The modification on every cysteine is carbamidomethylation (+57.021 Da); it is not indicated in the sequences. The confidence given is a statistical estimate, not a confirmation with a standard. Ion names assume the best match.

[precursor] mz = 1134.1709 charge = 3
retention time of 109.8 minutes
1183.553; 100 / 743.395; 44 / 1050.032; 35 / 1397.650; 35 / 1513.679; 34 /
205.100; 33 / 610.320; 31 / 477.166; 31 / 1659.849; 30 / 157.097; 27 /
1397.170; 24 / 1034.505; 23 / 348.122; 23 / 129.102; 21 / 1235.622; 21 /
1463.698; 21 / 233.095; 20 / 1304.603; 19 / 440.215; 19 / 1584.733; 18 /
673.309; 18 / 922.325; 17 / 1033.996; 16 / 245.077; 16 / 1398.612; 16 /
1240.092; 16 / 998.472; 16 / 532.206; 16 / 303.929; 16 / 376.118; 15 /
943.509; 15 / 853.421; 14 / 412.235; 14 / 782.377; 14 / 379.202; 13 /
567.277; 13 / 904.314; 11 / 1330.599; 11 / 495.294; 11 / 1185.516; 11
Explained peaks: 379.202 y3 | 673.309 y5 | 1513.679 y12 | 1584.733 y13 | 998.472 y16++ | 1033.996 y17++ | 1183.553 y20++ | 1240.092 y21++ | 1304.603 y22++ | 1397.170 y24++ | 233.095 b2 | 348.122 b3 | 477.166 b4 | 922.325 b8 | 129.102 y1-H2O | 1398.612 y11-H2O | 904.314 b8-H2O | 205.100 a2 | 245.077 internal DE | 376.118 internal MDE | 412.235 internal PWK | 1034.505 y17++ isotope
Sequence: TMDEMGQEIPSDAPWKAPLAEEWDYMTMK
Reliability: strong
Monoisotopic mass: 3399.4808 Da | Precursor error: +3.0 ppm | Bonds covered: 13 of 28 | Protein match: Amine oxidase [flavin-containing] B (Maob, Q8BW75) | Measured neutral mass: 3399.491 Da | Stretches of unproven order: T1-M2, G6-Q7, P10-D12, P14-K16, P18-D24, Y25-M26, T27-K29
Further peaks fit a co-eluting peptide: LGPGGLDPVEVYESLPEELQK [z=2] - 495.294 b6 | 610.320 b7 | 743.395 y6 | 943.509 y8 | 1235.622 y10 | 1659.849 y14

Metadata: The specimen is from Mus musculus. Proximal and distal colonic epithelium of healthy wild-type mice were compared using a combined metabolomics, lipidomics and proteomics workflow. Each colon region was sampled from four mice in three biopsies each. The proteomics data are label-free. Digestion was done with trypsin. Acquisition: HCD on Q Exactive HF-X.